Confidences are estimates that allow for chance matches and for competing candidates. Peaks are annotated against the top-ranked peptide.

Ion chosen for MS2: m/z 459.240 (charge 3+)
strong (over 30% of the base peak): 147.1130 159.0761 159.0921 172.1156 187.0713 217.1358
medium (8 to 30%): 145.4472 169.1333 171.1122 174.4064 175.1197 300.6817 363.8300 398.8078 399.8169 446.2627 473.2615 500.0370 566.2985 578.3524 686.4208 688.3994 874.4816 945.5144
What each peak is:
- y1, 147.1130
- y4, 446.2627
- y6, 688.3994
- y7, 874.4816
- y8, 945.5144
- y8²⁺, 473.2615
- y10²⁺, 566.2985
- a2, 217.1358
- GE-CO internal, 159.0761
- IG internal, 171.1122
- GE internal, 187.0713
- imm. W, 159.0921
Sequence: MIGEAWNKLGEK, near certain
Theoretical neutral mass: 1374.6966 Da | Bond coverage: 6 of 11 | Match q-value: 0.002

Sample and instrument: Recorded for this sample: organism: Plasmodium falciparum. Digestion: trypsin. The experiment used HCD for fragmentation.